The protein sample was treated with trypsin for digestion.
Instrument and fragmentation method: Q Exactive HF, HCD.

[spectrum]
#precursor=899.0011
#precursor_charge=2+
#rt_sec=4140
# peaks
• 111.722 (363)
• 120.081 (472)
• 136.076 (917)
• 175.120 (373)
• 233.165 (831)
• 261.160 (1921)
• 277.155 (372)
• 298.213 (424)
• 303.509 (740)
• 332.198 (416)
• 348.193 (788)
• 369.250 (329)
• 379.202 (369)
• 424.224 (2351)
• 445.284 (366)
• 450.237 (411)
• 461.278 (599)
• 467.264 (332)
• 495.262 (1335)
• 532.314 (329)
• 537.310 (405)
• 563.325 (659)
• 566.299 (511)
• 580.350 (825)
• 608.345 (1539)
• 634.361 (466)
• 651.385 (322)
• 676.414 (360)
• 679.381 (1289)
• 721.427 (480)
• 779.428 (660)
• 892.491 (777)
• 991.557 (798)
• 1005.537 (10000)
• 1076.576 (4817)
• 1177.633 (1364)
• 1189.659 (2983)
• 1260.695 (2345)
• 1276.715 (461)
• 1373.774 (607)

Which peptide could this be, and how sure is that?
LFYLALAPELFGTVSR (near certain, 99%)

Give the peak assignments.
F immonium 120.081
Y immonium 136.076
y1 175.120
a2 233.165
b2 261.160
int. YL 277.155
int. LAL 298.213
int. YLA 348.193
int. LALA 369.250
b3 424.224
int. YLAL 461.278
int. FYLA 495.262
b4 537.310
a5 580.350
b5 608.345
b6 721.427
y9 1005.537
y10 1076.576
y11 1189.659
y12 1260.695
y13 1373.774

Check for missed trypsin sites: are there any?
No, none.

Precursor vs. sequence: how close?
We calculate m/z 899.0009, so the error is +0.2 ppm.

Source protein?
Glucose-6-phosphate 1-dehydrogenase (zwf, A0ABT6TML4, Cohnella hashimotonis), residues 125 to 140.